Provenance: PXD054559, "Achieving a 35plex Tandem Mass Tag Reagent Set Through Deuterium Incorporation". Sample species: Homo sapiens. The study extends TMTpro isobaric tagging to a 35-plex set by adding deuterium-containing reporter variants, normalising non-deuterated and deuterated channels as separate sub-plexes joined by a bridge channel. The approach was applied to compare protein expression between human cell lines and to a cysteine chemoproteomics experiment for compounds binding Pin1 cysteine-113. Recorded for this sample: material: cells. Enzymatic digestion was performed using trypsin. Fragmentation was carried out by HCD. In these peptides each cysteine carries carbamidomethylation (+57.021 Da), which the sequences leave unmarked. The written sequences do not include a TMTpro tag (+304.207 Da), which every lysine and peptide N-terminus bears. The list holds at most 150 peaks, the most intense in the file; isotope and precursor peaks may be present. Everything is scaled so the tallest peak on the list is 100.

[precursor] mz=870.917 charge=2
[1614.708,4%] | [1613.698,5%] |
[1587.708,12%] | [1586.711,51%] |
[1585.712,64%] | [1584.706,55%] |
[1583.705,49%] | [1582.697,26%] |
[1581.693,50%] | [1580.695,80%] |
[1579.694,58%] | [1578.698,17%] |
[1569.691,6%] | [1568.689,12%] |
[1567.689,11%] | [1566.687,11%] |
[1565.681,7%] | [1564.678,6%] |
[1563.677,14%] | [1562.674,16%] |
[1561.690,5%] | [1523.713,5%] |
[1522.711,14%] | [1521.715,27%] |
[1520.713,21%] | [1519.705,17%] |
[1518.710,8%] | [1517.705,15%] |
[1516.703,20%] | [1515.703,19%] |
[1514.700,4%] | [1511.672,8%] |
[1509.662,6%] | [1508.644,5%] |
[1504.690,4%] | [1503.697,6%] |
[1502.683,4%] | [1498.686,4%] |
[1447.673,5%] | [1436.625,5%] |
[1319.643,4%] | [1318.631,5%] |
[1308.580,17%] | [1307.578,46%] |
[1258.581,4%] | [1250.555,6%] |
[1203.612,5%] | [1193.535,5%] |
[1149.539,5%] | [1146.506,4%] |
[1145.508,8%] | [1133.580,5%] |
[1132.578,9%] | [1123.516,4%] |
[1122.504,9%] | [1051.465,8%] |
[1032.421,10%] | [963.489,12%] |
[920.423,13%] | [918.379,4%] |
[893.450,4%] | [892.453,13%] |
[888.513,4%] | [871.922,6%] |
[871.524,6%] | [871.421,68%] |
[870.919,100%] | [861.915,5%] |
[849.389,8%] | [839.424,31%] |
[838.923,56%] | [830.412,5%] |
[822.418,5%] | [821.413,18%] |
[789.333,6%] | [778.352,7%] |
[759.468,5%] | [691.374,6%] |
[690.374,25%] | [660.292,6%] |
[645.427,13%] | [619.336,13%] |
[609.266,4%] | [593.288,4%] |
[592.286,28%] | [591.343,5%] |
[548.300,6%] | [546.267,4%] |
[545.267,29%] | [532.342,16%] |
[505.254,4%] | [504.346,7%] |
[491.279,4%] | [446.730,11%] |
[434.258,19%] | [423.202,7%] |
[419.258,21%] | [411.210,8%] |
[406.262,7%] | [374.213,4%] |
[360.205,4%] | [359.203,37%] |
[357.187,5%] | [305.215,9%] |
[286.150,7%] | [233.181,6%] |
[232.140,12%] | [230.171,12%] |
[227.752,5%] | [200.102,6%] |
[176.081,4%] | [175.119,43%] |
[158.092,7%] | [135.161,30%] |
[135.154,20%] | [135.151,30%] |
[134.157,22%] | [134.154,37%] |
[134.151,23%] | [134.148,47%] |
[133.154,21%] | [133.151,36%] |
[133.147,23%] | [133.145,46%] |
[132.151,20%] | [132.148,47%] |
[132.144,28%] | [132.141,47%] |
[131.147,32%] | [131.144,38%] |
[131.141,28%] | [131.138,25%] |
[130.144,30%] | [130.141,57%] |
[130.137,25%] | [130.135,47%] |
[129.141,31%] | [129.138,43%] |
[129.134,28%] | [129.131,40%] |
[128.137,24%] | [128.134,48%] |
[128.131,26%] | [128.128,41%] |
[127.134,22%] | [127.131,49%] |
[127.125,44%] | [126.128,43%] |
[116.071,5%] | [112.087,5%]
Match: EGGAAMAAGESMAQR
Confidence: near certain
Close rivals: none
Matched intensity: 61% | Backbone bonds with an ion: 12 of 14 | Protein match: Oligoribonuclease, mitochondrial (REXO2, Q9Y3B8) | Location: 28-42 | Organism: Homo sapiens | Observed mass: 1739.819 Da | Order not fixed by the main ion series: G9-E10, A13-Q14
Peak annotations:
175.119: y1
374.213: y3
505.254: y4
592.286: y5
778.352: y7
849.389: y8
920.423: y9
1051.465: y10
1122.504: y11
1193.535: y12
1250.555: y13
1307.578: y14
434.258: b1
491.279: b2
548.300: b3
619.336: b4
690.374: b5
821.413: b6
892.453: b7
963.489: b8
1149.539: b10
158.092: y1-NH3
286.150: y2-NH3
357.187: y3-NH3
406.262: a1
591.343: a4
861.915: prec-H2O++
870.919: prec++
200.102: GAA internal
112.087: imm. R-NH3
305.215: cleaved tag
126.128: reporter
127.125: reporter
127.131: reporter
127.134: reporter
128.128: reporter
128.131: reporter
128.134: reporter
128.137: reporter
129.131: reporter
129.134: reporter
129.138: reporter
129.141: reporter
130.135: reporter
130.137: reporter
130.141: reporter
130.144: reporter
131.138: reporter
131.141: reporter
131.144: reporter
131.147: reporter
132.141: reporter
132.144: reporter
132.148: reporter
132.151: reporter
133.145: reporter
133.147: reporter
133.151: reporter
133.154: reporter
134.148: reporter
134.151: reporter
134.154: reporter
134.157: reporter
135.151: reporter
135.154: reporter
135.161: reporter
593.288: y5 13C
691.374: b5 13C
822.418: b6 13C
871.421: prec++ 13C
871.922: prec++ 13C2
893.450: b7 13C
1123.516: y11 13C
1308.580: y14 13C